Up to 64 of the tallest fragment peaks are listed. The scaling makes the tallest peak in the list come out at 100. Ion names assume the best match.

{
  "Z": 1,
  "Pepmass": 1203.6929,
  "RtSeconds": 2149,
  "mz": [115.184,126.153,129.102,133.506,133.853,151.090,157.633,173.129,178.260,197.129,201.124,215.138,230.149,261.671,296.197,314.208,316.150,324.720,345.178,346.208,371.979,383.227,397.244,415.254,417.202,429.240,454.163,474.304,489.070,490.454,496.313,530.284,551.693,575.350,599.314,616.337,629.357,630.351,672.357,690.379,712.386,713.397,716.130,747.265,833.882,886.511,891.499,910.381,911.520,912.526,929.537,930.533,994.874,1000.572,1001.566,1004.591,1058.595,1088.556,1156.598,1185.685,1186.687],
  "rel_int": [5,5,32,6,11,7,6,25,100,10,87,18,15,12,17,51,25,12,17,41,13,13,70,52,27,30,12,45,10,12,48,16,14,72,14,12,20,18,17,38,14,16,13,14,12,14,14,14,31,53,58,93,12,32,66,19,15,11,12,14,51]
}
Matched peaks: 346.208 [y4]; 474.304 [y5 +K]; 575.350 [y6 +T]; 690.379 [y7 +D]; 201.124 [b2 +TV]; 314.208 [b3 +I]; 415.254 [b4 +T]; 629.357 [b6 +VD]; 929.537 [b9 +TKA]; 1000.572 [b10 +A]; 129.102 [y1-H2O]; 712.386 [b7-H2O]; 911.520 [b9-H2O]; 173.129 [a2]; 1185.685 [p-H2O]; 1186.687 [p-NH3]; 316.150 [TVD internal]; 345.178 [DTK internal]; 417.202 [TVDT internal]
Candidate: TVITVDTKAAGK (secure, 99%)
Theoretical neutral mass: 1202.6871 Da | Error: -1.2 ppm | Matched intensity: 45% | Backbone bonds with an ion: 9 of 11 | Species: Homo sapiens | Observed mass: 1202.686 Da | Residues the ladder does not order: T1-V2, G11-K12

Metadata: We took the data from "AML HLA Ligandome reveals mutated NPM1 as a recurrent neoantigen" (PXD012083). Sample: Homo sapiens. The sample: clinical group: acute myeloid leukemia; extract: HLA-bound peptides (immunoprecipitation). The samples were not digested with a protease. Fragment ions were generated by HCD.